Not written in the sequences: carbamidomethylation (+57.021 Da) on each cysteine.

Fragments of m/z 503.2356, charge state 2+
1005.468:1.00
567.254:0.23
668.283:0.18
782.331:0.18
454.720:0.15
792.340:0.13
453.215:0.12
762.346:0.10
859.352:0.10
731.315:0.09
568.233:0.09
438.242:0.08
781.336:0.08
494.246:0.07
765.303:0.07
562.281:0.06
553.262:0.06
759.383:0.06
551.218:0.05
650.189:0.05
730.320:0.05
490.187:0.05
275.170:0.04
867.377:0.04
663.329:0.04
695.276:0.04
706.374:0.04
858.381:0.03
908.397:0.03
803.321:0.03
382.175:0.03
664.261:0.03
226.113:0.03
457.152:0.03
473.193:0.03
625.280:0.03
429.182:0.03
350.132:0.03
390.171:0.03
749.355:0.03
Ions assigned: y3 +AGK = 275.170 | y4 +Y = 438.242 | y5 +D = 553.262 | y7 +NN = 781.336 | b4 = 453.215 | b5 +D = 568.233 | b8 +YAG = 859.352 | y7-18^2 = 382.175 | b5-17 = 551.218
Best match: (pyro)-QINNDYAGK
Probability correct: 99%
PTMs: cyclisation to pyroglutamate on the N-terminus | Formula: C43H64N12O16 | Calculated monoisotopic mass: 1004.4563 Da | Error: +0.3 ppm | Explained intensity: 18% | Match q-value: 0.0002 | Order not shown by the fragments: Q1-I2, A7-G8

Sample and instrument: This one is from Flavobacterium johnsoniae. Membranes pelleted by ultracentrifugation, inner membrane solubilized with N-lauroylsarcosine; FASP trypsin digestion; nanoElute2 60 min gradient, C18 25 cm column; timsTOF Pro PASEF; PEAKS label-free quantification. Protease for the digest: trypsin. Instrument = timsTOF Pro.